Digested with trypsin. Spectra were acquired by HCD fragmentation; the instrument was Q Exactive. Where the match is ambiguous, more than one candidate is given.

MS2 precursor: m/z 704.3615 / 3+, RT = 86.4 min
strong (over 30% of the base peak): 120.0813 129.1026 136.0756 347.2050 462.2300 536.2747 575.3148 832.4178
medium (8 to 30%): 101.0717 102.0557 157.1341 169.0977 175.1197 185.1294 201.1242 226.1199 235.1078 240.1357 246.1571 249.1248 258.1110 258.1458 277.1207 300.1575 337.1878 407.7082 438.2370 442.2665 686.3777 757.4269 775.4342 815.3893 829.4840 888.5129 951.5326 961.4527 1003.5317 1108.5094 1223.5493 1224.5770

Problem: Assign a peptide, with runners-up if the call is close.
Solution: EKLAYVAIDFEQELDTAR - 99%

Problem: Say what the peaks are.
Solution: 175.1197 y1, 246.1571 y2, 347.2050 y3, 462.2300 y4, 575.3148 y5, 832.4178 y7, 961.4527 y8, 1108.5094 y9, 1223.5493 y10, 258.1458 b2, 442.2665 b4, 775.4342 b7, 888.5129 b8, 1003.5317 b9, 815.3893 y7-17, 407.7082 y7-18^2, 240.1357 b2-18, 686.3777 b6-18, 757.4269 b7-18, 102.0557 a1, 157.1341 internal-LA-28, 185.1294 internal-LA, 235.1078 internal-AY, 249.1248 internal-FE-28, 277.1207 internal-FE, 300.1575 internal-AID, 101.0717 immonium Q, 120.0813 immonium F, 136.0756 immonium Y

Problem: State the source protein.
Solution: Actin (AXG93_763s1210, A0A176WPQ5), residues 216 to 233.

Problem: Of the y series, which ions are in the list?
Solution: y1, y2, y3, y4, y5, y7, y8, y9 and y10.